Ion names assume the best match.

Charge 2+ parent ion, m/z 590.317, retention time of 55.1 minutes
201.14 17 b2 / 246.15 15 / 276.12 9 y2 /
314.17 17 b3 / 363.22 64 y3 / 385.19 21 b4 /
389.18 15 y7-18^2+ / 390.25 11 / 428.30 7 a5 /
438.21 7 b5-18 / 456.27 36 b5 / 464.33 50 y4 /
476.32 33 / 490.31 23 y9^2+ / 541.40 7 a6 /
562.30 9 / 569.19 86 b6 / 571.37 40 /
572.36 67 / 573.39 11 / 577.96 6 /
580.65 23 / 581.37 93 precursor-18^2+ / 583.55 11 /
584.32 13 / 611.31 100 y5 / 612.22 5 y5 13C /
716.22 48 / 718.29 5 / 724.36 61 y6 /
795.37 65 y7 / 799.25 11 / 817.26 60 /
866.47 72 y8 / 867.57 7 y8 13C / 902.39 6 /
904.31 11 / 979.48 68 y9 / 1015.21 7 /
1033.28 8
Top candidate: AEIAAIFTSEK 99%
PTMs: none
Molecular formula: C53H86N12O18
Calculated mass: 1178.6183 Da
Share of listed intensity explained: 68%
Bond coverage: 8 of 10
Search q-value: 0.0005
Protein match: Leucyl aminopeptidase (Aminopeptidase T) (SAMN02745229_00281, A0A1M5QEV9)
Taxon: Butyrivibrio fibrisolvens
Neutral mass: 1178.619 Da
Order not fixed by the main ion series: A1-E2, E10-K11

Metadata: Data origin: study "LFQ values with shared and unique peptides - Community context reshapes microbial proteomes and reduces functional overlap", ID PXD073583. Experimental condition: medium: YCFA medium. Digestion was done with trypsin. Fragmented using CID. Fragment masses are of low resolution, good to about 0.5 m/z.